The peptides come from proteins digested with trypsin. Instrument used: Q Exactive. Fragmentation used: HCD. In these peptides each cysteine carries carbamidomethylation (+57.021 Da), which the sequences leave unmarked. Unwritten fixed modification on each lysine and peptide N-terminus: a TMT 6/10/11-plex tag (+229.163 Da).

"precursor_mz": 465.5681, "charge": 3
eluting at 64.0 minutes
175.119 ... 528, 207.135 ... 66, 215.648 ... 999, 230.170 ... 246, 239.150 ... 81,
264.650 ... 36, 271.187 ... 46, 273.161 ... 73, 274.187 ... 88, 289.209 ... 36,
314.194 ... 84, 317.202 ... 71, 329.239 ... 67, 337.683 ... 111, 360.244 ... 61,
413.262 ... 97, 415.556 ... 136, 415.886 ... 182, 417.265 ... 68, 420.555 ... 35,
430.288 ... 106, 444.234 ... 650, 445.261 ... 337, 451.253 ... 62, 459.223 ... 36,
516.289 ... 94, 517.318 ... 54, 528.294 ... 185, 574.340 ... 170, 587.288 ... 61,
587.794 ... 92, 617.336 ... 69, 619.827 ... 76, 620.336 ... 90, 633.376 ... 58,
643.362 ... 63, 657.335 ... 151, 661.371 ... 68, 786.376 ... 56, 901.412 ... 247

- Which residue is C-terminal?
  R (arginine).

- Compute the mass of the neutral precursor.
  Computed: 1393.682 Da. Method: (m/z − 1.00728) × 3.

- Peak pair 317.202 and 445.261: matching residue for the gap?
  Gap: 128.059 | Match: glutamine (Q) | Residue mass: 128.059

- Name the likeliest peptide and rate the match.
  SQM(ox)EEDVRR (prob. 99%)

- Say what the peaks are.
  m/z 175.12: y1
m/z 430.29: y3
m/z 215.65: y3^2+
m/z 273.16: y4^2+
m/z 337.68: y5^2+
m/z 317.20: b1
m/z 445.26: b2
m/z 314.19: y2-NH3
m/z 413.26: y3-NH3
m/z 207.14: y3-NH3^2+
m/z 528.29: y4-NH3
m/z 264.65: y4-NH3^2+
m/z 657.34: y5-NH3
m/z 786.38: y6-NH3
m/z 901.41: b6-CH4SO
m/z 289.21: a1
m/z 417.27: a2
m/z 444.23: prec-CH4SO^3+
m/z 230.17: cleaved tag

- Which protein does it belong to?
  Laminin subunit beta-3 (LAMB3, Q13751), residues 879 to 887.

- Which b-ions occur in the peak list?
  b1 and b2.